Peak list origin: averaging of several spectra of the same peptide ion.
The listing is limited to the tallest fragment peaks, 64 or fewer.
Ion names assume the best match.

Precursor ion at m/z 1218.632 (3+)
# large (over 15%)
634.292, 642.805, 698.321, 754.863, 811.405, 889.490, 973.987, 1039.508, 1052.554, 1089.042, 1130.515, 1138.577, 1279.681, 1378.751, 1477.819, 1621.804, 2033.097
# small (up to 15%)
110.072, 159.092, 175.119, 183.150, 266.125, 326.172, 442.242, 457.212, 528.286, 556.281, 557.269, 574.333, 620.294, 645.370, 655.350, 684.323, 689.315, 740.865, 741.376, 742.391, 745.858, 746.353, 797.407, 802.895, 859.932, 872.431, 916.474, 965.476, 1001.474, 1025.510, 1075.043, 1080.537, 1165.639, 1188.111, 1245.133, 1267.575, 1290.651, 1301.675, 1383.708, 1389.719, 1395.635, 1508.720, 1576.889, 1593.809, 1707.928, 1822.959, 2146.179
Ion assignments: 110.07 [imm(H)], 175.12 [y1], 266.13 [internal-HQ], 326.17 [internal-PID], 442.24 [b4], 457.21 [internal-PIDM], 556.28 [internal-PIDMV], 557.27 [b5], 574.33 [y5], 634.29 [b11++], 645.37 [y6], 655.35 [internal-PIDMVV], 689.32 [b12-H2O++], 698.32 [b12++], 745.86 [b13-H2O++], 746.35 [b13-NH3++], 754.86 [b13++], 802.90 [b14-NH3++], 811.41 [b14++], 859.93 [b15++], 872.43 [b8], 889.49 [y8], 916.47 [b16++], 965.48 [b17-NH3++], 973.99 [b17++], 1001.47 [b9], 1039.51 [b18++], 1052.55 [y9], 1080.54 [b19-NH3++], 1089.04 [b19++], 1130.52 [b10], 1138.58 [b20++], 1165.64 [y10], 1188.11 [b21++], 1245.13 [b22++], 1267.58 [b11], 1279.68 [y11], 1301.68 [b23++], 1378.75 [y12], 1395.64 [b12], 1477.82 [y13], 1508.72 [b13], 1576.89 [y14], 1593.81 [a14], 1621.80 [b14], 1707.93 [y15], 1822.96 [y16], 2033.10 [y18], 2146.18 [y19]
Putative peptide: RGLDDAIMEEHQILPIDMVVVNLYPFAQTVAR
Estimated confidence: 99%
Theoretical neutral mass: 3652.8746 Da; Bonds covered: 22 of 31; Order taken from the database: R1-D4, A6-M8, P25-F26, Q28-A31

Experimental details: The sample comes from Escherichia coli. Note that fragmentation was by HCD.